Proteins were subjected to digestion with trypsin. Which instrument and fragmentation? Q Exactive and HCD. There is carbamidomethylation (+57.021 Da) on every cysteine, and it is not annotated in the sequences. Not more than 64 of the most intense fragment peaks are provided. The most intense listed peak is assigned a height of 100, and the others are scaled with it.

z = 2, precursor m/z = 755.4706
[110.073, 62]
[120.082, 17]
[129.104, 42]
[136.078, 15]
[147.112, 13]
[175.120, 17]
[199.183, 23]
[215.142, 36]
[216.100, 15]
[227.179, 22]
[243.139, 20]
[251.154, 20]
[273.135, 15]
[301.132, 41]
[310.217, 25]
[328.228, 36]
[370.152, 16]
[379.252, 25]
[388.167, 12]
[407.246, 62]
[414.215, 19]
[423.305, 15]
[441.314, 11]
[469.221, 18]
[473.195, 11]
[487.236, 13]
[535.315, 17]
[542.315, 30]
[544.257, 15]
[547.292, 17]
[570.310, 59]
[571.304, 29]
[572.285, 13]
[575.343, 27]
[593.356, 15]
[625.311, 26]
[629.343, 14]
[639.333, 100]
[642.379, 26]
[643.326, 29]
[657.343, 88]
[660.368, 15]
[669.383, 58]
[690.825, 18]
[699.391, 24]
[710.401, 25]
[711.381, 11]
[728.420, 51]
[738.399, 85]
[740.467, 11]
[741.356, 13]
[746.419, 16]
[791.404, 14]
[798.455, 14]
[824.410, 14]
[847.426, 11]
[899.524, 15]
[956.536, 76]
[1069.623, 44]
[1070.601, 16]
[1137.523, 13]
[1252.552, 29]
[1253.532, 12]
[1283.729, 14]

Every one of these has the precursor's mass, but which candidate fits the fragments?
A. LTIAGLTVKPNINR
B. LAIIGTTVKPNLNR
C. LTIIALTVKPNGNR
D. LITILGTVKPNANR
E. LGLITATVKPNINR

D
How many b and y ions match? 3 for A, 1 for B, 6 for C, 12 for D and 1 for E.

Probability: 99%
Identified fragments: 175.120 (y1+), 199.183 (a2+), 227.179 (b2+), 310.217 (b3-H2O+), 328.228 (b3+), 423.305 (b4-H2O+), 441.314 (b4+), 535.315 (y10++), 571.304 (y5+), 642.379 (y12++), 699.391 (y6+), 798.455 (y7+), 899.524 (y8+), 956.536 (y9+), 1069.623 (y10+), 1283.729 (y12+)